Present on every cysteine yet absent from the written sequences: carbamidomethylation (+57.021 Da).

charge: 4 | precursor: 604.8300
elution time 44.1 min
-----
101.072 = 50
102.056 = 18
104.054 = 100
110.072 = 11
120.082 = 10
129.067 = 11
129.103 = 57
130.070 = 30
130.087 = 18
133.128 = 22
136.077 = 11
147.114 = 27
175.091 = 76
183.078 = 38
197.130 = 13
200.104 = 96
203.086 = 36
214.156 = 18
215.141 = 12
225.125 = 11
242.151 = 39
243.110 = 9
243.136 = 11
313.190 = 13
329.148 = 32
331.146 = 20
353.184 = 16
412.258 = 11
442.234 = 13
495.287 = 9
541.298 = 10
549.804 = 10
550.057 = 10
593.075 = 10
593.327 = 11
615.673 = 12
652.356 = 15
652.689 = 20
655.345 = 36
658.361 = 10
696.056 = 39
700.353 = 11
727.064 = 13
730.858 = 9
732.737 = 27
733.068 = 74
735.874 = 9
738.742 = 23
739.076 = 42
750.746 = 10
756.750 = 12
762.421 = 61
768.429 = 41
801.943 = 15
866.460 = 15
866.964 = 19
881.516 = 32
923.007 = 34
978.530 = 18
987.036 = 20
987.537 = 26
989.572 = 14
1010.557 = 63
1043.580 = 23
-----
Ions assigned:
* 101.072 = immonium Q
* 102.056 = immonium E
* 104.054 = immonium M
* 129.103 = y1-H2O
* 130.087 = y1-NH3
* 147.114 = y1
* 175.091 = a2
* 203.086 = b2
* 313.190 = internal-AQL
* 331.146 = b3
* 495.287 = y8++
* 615.673 = y15+++
* 658.361 = y16+++
* 696.056 = y17+++
* 738.742 = y18+++
* 739.076 = y18+++ 13C
* 762.421 = y19+++
* 801.943 = y13++
* 866.460 = y14++
* 866.964 = y14++ 13C
* 923.007 = y15++
* 978.530 = y16-NH3++
* 987.036 = y16++
* 987.537 = y16++ 13C
* 989.572 = y8
* 1043.580 = y17++
Possible sequences:
- MAQLQLENKELESEKEQLKK (confidence 90%)
Modified residues: none | Molecular formula: C103H178N28O36S | Explained intensity: 49% | Bond coverage: 9 of 19 | From protein: Girdin (CCDC88A, Q3V6T2) | Residues: 720-739 | Taxon: Homo sapiens | Observed mass: 2415.291 Da | Residues the ladder does not order: N8-E12, S13-K19

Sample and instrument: The sample originates from Homo sapiens. Conditions of this sample: extract: whole proteome; method: triplex SILAC (light/medium/heavy), basic reversed-phase fractionation, Q Exactive; silac mix: light DMSO, medium lenalidomide 1 uM, heavy lenalidomide 10 uM; fraction: 20. Cleavage enzyme: trypsin. The data were collected using HCD fragmentation.